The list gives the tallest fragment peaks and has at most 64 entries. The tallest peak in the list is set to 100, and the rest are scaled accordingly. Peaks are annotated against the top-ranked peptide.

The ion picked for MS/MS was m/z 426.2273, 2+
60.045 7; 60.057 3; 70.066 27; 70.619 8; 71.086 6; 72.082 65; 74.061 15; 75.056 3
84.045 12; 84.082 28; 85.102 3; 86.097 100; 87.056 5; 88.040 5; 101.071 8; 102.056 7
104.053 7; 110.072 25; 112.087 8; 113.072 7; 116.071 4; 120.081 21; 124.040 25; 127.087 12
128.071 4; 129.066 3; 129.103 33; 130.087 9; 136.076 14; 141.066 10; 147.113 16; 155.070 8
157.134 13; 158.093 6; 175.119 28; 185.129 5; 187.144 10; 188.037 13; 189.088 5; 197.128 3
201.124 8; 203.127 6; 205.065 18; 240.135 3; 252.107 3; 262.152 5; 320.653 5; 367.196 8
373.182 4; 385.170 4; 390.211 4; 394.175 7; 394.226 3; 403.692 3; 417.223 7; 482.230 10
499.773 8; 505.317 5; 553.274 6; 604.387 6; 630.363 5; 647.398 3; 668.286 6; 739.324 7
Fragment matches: no assignments
Likeliest peptide: unassigned

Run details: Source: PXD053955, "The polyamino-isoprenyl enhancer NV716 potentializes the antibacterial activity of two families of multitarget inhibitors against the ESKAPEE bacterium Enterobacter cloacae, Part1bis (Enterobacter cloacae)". Species of origin: Enterobacter cloacae. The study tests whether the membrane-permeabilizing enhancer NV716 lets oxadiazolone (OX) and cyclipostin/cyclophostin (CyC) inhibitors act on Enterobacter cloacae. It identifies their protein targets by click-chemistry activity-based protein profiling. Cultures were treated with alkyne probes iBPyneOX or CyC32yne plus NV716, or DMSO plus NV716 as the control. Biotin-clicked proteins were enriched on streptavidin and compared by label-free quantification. Experimental condition: strain: ATCC 23355; material: cell lysate; extract: streptavidin enrichment of click-labelled proteins. Peptides were generated by digestion with trypsin. Run on Q Exactive Plus. Charge deconvolution was applied to those fragments whose charge was readable.